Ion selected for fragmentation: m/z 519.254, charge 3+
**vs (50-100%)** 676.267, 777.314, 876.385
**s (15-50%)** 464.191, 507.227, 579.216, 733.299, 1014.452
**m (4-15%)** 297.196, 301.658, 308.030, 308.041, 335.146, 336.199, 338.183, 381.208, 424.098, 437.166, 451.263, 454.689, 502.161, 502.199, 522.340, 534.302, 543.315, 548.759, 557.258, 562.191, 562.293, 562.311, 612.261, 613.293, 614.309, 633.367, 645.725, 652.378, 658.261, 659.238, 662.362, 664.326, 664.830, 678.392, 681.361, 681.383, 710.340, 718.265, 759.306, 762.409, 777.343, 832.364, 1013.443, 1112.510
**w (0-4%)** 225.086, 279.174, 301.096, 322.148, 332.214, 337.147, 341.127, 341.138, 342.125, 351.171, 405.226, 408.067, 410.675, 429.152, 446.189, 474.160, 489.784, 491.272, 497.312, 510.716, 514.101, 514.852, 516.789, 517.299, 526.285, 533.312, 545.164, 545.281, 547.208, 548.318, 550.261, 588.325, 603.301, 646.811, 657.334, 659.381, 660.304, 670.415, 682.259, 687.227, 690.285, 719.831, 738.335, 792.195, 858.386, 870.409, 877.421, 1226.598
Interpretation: TQTLVHVTPDEC[Carbamidomethyl]R
Confidence in the match: confident
Theoretical neutral mass: 1554.7460 Da; Bond coverage: 9 of 12; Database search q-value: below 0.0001; Residues the ladder does not order: T1-T3, C12-R13
Fragment ions:
y5	676.267
y6	777.314
y7	876.385
y3	464.191
y8²⁺	507.227
y4	579.216
y2	335.146
y8	1013.443
y5-NH3	659.238
y4-NH3	562.191
internal VHV	336.199
y5-H2O	658.261
y6-H2O	759.306
b7-NH3	762.409
y9	1112.510
b5	543.315
b6-H2O	662.362
internal TLVH	451.263
internal PDEC[Carbamidomethyl]	502.161
y10²⁺	613.293
internal HVT	338.183
internal PDE	342.125
b5-NH3	526.285

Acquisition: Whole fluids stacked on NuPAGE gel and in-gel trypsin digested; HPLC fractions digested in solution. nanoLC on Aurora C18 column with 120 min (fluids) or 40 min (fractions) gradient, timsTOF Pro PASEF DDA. Digestion protease: trypsin. The mass spectrometer used for acquisition was timsTOF Pro.